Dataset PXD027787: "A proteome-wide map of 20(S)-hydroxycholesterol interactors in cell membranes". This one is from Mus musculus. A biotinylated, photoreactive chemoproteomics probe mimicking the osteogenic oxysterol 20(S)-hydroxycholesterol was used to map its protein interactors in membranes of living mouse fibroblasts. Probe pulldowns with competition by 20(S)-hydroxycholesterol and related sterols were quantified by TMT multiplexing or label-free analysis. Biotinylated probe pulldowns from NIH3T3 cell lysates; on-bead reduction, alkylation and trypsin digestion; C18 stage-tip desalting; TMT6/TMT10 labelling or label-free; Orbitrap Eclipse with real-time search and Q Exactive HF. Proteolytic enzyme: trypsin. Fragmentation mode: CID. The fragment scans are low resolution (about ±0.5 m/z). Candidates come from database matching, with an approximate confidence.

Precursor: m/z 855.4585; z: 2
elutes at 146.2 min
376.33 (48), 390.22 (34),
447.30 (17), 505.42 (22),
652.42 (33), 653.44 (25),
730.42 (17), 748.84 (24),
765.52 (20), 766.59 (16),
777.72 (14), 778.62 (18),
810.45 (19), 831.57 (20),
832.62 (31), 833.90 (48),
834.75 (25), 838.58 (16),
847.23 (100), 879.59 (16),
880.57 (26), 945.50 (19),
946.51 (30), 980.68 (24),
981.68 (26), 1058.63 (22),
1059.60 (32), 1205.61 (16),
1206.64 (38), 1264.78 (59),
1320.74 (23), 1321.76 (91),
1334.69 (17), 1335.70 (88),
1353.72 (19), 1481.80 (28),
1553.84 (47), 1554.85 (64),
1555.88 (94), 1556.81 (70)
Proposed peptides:
- [+229.1629]-C[+57.0215]GPWTNLFEK[+229.1629] (near certain)
PTMs: a TMT 6/10/11-plex tag on the N-terminus, carbamidomethylation on C1 and a TMT 6/10/11-plex tag on K10
Chemical formula: C73[13C]8H122N16[15N]2O20S
Monoisotopic mass: 1708.9013 Da
Bond coverage: 8 of 9
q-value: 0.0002
Precursor neutral mass: 1708.902 Da
Order not fixed by the main ion series: P3-W4
Matched peaks:
y1	376.33
b1	390.22
b2	447.30
y2	505.42
y3	652.42
b4	730.42
y4	765.52
b5	831.57
y5	879.59
b6	945.50
y6	980.68
b7	1058.63
b8	1205.61
y9	1320.74
b9	1334.69